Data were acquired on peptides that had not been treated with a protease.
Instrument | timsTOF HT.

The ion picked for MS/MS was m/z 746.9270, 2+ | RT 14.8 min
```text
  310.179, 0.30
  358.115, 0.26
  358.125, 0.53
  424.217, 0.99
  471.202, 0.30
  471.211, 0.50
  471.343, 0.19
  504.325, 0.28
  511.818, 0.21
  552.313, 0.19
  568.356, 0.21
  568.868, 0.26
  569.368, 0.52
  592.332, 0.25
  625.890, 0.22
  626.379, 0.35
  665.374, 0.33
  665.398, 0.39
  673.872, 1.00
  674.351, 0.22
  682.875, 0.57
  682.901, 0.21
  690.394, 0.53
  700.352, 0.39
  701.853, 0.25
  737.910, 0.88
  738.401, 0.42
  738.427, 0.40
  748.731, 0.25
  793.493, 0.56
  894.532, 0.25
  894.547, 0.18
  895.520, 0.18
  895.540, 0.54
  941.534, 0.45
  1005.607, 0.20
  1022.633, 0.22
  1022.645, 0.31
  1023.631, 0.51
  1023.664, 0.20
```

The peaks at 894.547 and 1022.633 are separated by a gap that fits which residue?
The separation is 128.086, consistent with lysine (K) at residue mass 128.095.

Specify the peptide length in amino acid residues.
Length: 12 residues.

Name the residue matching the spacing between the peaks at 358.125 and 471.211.
For a gap of 113.086, the match is leucine or isoleucine (L/I), with residue mass 113.084.

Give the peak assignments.
y2 +YK 310.179
y3 +N 424.217
y4 +K 552.313
y5 +I 665.398
y6 +K 793.493
y7 +T 894.547
y8 +K 1022.633
y8^2 511.818
y9^2 +I 568.356
y11^2 +ED 690.394
b3 +(ac)-AED 358.125
b4 +I 471.211
b6 +KT 700.352
b8 +KI 941.534
b10^2 +KN 592.332
b11^2 +Y 673.872
y8-17 1005.607
precursor-18^2 737.910
precursor-17^2 738.401

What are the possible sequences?
#1 (ac)-AEDIKTKIKNYK - 0.99

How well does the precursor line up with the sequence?
By calculation the m/z is 746.9221, which means an error of +6.5 ppm.

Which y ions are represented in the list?
y2, y3, y4, y5, y6, y7, y8, y9 and y11.